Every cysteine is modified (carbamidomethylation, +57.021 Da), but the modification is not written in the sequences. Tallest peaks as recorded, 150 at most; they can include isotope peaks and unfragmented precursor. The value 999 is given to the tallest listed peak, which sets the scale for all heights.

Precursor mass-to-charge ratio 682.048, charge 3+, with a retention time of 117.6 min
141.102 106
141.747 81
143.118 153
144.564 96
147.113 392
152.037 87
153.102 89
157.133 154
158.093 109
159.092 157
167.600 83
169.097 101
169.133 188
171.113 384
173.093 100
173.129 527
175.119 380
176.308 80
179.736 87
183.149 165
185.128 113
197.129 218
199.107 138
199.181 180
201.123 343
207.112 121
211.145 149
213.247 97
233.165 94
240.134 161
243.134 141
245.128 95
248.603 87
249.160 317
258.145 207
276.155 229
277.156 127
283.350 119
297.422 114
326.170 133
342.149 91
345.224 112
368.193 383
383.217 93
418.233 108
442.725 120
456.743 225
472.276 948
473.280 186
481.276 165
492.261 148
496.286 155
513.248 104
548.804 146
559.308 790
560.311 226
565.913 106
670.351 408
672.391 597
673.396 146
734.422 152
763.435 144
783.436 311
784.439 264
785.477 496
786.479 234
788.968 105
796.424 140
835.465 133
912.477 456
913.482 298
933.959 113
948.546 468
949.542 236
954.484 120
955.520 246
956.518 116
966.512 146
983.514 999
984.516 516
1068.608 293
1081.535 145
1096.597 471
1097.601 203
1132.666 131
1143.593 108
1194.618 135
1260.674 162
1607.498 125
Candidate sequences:
#1 REPISSLEAIYLISPVEK	99%
Elemental formula: C93H154N22O29; Theoretical neutral mass: 2043.1252 Da; Explained intensity: 70%; Cleavages seen: 13 of 17; From protein: Syntaxin binding protein 2 (stxbp2, A0A8C4H195); Order not fixed by the main ion series: R1-I4
Fragment annotation: y1 at 147.11 | int AI-CO at 157.13 | int PV-CO at 169.13 | int IS-CO at 173.13 | int PI-CO at 183.15 | int AI at 185.13 | int PV at 197.13 | int IS at 201.12 | int PI at 211.15 | b4-NH3++ at 240.13 | int LE at 243.13 | int IY-CO at 249.16 | y2-H2O at 258.15 | y2 at 276.16 | int IY at 277.16 | int PVE at 326.17 | b7-H2O++ at 383.22 | b8++ at 456.74 | y4 at 472.28 | y4 13C at 473.28 | b9++ at 492.26 | b4 at 496.29 | b10++ at 548.80 | y5 at 559.31 | y5 13C at 560.31 | b6 at 670.35 | y6 at 672.39 | y6 13C at 673.40 | b7 at 783.44 | b7 13C at 784.44 | y7 at 785.48 | y7 13C at 786.48 | b15++ at 835.47 | b8 at 912.48 | b8 13C at 913.48 | y8 at 948.55 | y8 13C at 949.54 | a9 at 955.52 | a9 13C at 956.52 | b9 at 983.51 | b9 13C at 984.52 | a10 at 1068.61 | b10 at 1096.60 | b10 13C at 1097.60 | y10 at 1132.67

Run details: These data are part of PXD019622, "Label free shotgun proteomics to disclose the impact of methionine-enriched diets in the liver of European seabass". The sample derives from Dicentrarchus labrax. Sample conditions: material: liver; time: 85 days of feeding. Enzyme used for proteolysis: trypsin. The mass spectrometer used for acquisition was Q Exactive.